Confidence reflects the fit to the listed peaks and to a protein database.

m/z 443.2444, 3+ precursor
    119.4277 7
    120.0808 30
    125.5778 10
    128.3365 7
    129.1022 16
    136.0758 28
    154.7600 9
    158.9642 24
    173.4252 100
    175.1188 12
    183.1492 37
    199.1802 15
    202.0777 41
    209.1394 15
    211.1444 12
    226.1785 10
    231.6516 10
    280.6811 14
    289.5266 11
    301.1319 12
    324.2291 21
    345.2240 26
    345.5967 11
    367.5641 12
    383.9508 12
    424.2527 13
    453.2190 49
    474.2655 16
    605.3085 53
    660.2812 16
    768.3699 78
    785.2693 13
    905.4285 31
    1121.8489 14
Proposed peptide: PLLVHYMEVAR [almost certain]
PTMs: none
Molecular formula: C61H98N16O15S
Monoisotopic mass: 1326.7118 Da
Precursor mass error: -0.3 ppm
Backbone bonds with an ion: 8 of 10
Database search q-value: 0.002
Precursor neutral mass: 1326.711 Da
Order not fixed by the main ion series: P1-L2, V9-A10
Peak assignments: y1 at 175.1188, y3 at 345.2240, y4 at 474.2655, y5 at 605.3085, y6 at 768.3699, y7 at 905.4285, y7++ at 453.2190, b2 at 211.1444, b3 at 324.2291, b5++ at 280.6811, a2 at 183.1492, int. HY at 301.1319, immonium Y at 136.0758

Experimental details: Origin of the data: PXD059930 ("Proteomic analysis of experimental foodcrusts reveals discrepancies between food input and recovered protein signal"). The protease here was trypsin. Precursors were fragmented using HCD; instrument: Orbitrap Fusion.